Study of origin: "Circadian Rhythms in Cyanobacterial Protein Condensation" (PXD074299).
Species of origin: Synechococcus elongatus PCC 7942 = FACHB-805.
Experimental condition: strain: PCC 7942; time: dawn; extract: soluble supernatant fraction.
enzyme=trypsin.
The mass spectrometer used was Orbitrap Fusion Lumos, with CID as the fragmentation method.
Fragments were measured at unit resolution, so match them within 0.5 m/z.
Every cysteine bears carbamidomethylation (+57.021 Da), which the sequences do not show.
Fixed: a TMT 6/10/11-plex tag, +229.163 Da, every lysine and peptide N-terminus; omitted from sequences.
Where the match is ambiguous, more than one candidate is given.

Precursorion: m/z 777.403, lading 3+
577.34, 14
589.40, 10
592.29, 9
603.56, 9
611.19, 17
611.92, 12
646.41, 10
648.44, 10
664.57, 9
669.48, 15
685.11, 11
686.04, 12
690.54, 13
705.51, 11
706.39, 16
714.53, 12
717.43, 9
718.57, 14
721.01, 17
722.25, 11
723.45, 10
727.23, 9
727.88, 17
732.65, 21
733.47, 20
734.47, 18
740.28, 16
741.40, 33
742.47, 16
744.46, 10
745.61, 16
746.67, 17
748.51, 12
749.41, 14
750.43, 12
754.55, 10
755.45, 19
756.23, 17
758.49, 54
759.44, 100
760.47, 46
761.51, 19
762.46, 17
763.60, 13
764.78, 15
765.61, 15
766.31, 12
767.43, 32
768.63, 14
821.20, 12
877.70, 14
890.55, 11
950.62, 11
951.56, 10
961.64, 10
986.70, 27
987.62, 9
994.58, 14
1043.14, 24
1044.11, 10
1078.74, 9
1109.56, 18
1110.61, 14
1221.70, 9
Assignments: 577.34: y5, 690.54: y6, 890.55: y8, 961.64: y9, 1221.70: y11, 994.58: b7, 1109.56: b8, 721.01: b11++, 821.20: b13++, 877.70: b14++, 986.70: b16++, 1043.14: b17++, 1078.74: b18++, 717.43: b5-NH3, 1110.61: b8 iso1
Proposed sequence: TSTSQLFDPYAEALM[Oxidation]AIAR (high, 90%)
Molecular formula: C100[13C]4H165N24[15N]O33S
Calculated monoisotopic mass: 2329.1827 Da
Intensity explained: 20%
Protein: ATP synthase subunit delta (atpH, Q31RF2)
Protein positions: 2-20
Precursor neutral mass: 2329.187 Da
Residues whose order the peaks leave open: T1-F7, P9-Y10, E12-A13, M15-A16